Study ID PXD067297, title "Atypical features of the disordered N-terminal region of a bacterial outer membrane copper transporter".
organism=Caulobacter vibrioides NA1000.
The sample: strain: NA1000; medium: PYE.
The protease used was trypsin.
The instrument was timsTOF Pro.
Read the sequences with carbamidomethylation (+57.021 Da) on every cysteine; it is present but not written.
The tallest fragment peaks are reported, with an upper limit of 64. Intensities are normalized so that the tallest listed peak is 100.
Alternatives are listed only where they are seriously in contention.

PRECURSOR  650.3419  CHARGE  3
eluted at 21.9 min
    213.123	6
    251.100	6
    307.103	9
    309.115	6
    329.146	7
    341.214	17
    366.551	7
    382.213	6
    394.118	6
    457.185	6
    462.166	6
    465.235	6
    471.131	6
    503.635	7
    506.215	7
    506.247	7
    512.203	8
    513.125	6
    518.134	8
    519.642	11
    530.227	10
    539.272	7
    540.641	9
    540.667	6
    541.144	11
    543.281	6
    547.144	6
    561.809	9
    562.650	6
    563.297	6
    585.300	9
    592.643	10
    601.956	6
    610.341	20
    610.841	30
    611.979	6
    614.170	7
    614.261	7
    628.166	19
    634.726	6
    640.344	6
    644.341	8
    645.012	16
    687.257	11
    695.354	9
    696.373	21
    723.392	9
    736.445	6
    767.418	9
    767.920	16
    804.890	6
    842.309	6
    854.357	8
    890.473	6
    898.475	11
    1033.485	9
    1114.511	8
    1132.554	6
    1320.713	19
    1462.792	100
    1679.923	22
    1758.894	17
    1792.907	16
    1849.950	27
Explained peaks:
ion	m/z
y3 +PPK	341.214
y7	736.445
y11 2+	561.809
y12 2+ +P	610.341
y13 +T	1320.713
y14 2+ +A	696.373
y15 +A	1462.792
y16 2+ +A	767.418
y19 +DGS	1792.907
y20 +G	1849.950
b4	329.146
b18 2+	804.890
y15-NH3 2+	723.392
parent-H2O 3+	644.341
y16 2+ isotope	767.920
Sequences that fit: {"VGDGSAAATPGTLDRPAAPPK": "very strong"}
Mods: none
Monoisotopic mass: 1948.0014 Da
Explained intensity: 41%
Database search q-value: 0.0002
Protein: DNA polymerase I (polA, A0A0H3CCK5)
Protein's organism: Caulobacter vibrioides